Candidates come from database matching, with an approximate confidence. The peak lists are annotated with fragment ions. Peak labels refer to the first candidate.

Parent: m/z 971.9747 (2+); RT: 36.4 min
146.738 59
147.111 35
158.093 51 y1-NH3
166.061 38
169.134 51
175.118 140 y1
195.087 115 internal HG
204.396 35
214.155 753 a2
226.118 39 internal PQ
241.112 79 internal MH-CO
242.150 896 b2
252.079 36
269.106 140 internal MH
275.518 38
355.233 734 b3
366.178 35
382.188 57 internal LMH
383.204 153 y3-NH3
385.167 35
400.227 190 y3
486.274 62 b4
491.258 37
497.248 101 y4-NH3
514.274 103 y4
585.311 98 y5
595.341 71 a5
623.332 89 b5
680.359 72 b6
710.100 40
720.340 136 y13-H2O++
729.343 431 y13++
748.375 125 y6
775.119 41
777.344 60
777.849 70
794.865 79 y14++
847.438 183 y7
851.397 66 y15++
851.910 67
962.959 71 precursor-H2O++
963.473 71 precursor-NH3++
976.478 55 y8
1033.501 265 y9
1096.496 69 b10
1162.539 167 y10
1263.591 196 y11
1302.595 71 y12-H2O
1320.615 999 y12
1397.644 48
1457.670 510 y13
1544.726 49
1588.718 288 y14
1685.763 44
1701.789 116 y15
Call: [+57.0215]-ALLMHGTEGEVYANPQR
Match probability: 75%
Precursor neutral mass: 1941.935 Da

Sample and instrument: Sample organism: Escherichia coli. Protease for the digest: trypsin. Fragmentation: HCD; instrument: Q Exactive.